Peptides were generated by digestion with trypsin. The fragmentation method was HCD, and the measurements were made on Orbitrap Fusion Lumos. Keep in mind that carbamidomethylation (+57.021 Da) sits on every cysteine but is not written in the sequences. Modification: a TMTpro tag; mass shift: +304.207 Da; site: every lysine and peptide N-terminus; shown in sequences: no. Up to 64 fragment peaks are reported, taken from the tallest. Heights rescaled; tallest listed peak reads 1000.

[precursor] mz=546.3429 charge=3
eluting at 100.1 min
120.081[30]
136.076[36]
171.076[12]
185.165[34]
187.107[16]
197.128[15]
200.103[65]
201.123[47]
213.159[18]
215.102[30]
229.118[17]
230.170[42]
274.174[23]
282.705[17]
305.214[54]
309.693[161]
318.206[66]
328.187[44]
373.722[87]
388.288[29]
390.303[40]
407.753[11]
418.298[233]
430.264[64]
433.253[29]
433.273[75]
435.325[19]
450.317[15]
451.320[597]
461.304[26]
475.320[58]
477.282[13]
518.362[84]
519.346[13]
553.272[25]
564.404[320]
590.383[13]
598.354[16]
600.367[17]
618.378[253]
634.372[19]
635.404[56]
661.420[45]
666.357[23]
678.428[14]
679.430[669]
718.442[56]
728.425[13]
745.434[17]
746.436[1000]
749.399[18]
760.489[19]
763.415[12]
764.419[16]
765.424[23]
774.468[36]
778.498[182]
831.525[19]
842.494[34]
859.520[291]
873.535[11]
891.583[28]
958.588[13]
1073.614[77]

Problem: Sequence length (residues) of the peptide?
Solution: The peptide has 9 residues.

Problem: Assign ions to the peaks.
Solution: y1 451.320, y2 564.404, y2++ 282.705, y3 679.430, y4 778.498, y5 891.583, b1 418.298, b3 618.378, b4 746.436, b5 859.520, b6 958.588, b7 1073.614, y3-H2O 661.420, y4-H2O 760.489, b3-H2O 600.367, b4-H2O 728.425, b5-NH3 842.494, a1 390.303, a2 519.346, a3 590.383, a4 718.442, a5 831.525, internal LV-CO 185.165, internal VD-CO 187.107, internal AQ 200.103, internal DL-CO 201.123, internal LV 213.159, internal VD 215.102, internal DL 229.118, internal LVD 328.187, cleaved tag 305.214

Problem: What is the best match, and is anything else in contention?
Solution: LEAQLVDLK
Confidence: 0.99
Could also be: none